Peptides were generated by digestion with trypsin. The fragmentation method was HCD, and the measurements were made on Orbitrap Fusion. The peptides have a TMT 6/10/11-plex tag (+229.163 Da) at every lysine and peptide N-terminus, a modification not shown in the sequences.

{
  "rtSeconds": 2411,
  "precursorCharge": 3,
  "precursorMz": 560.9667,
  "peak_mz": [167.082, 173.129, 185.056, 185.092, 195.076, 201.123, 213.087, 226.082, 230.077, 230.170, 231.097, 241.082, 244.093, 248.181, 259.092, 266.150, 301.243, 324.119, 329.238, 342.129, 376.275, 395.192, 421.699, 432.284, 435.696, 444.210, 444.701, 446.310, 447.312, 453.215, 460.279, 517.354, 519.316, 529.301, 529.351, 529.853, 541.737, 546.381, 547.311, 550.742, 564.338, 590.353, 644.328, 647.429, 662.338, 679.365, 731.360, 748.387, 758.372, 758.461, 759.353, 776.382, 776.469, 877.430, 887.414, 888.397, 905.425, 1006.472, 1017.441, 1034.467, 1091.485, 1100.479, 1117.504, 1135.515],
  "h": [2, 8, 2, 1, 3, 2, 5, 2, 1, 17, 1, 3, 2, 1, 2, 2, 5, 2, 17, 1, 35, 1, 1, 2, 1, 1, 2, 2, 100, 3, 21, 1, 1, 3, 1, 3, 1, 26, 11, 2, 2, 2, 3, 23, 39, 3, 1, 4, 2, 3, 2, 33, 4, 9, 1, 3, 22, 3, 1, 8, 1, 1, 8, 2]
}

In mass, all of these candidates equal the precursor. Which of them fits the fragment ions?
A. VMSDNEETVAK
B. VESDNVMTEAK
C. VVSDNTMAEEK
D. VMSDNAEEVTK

Option A: VMSDNEETVAK. How many b and y ions does each candidate match? 13 for A, 3 for B, 2 for C and 6 for D.

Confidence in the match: 99%
Ion assignments: y2 = 447.312, b4 = 662.338, y1 = 376.275, b5 = 776.382, y3 = 546.381, y4 = 647.429, b6 = 905.425, b2 = 460.279, whole tag = 230.170, b1 = 329.238, b3 = 547.311, a6 = 877.430, internal TV-28 = 173.129, b8-18 = 1117.504, b7 = 1034.467, a1 = 301.243, internal ET-18 = 213.087, y5 = 776.469, a5 = 748.387, internal EE-18 = 241.082, y5-18 = 758.461, b3-18 = 529.301, b4-18 = 644.328, b6-17 = 888.397, a7 = 1006.472, b5-17 = 759.353, internal TV = 201.123, internal NE = 244.093, internal NE-18 = 226.082, b8 = 1135.515, b5-18 = 758.372, a2 = 432.284, internal EE = 259.092, b6-18 = 887.414, a3 = 519.316, internal DN = 230.077, internal ET = 231.097, b7-17 = 1017.441, y3-17 = 529.351